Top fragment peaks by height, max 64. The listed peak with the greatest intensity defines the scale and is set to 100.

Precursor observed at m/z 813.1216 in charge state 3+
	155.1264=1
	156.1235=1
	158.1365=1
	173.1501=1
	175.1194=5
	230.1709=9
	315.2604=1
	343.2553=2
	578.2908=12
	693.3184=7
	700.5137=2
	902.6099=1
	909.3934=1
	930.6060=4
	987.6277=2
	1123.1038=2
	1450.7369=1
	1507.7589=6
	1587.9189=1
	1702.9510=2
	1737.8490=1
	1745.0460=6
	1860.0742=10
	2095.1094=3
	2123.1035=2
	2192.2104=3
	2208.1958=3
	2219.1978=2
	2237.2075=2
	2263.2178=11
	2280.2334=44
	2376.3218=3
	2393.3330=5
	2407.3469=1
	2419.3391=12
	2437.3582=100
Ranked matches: {"(tmt)-LK(tmt)TEGPSK(tmt)TDDSTSGAR": "high"}
Mods: a TMT 6/10/11-plex tag on the N-terminus, a TMT 6/10/11-plex tag on K2 and a TMT 6/10/11-plex tag on K8 | Elemental formula: C94[13C]12H180N25[15N]3O36 | Intensity explained: 65% | Observed mass: 2436.343 Da | Order taken from the database: T3-E4, P6-K8, T9-D10, S12-G15
Explained peaks: {"y1": 175.1194, "y6": 578.2908, "y7": 693.3184, "y9": 909.3934, "y12": 1450.7369, "y13": 1507.7589, "y15": 1737.8490, "y16": 2095.1094, "b1": 343.2553, "b2": 700.5137, "b4": 930.6060, "b5": 987.6277, "b10": 1745.0460, "b11": 1860.0742, "b15": 2192.2104, "a1": 315.2604, "a4": 902.6099, "parent": 2437.3582, "intact tag": 230.1709}

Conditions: Sample organism: Homo sapiens. Conditions of this sample: strain: iPSC line with NKX2-1 GFP and SFTPC tdTomato reporters; material: iPSC-derived alveolar epithelial type 2 cells; genotype: doxycycline-inducible KRAS G12D in AAVS1; extract: whole proteome; tmt mix: doxycycline vs vehicle. Digestion protease: trypsin. For these measurements the instrument was Q Exactive HF-X. The software merged each recognised isotope cluster into one peak at charge 1.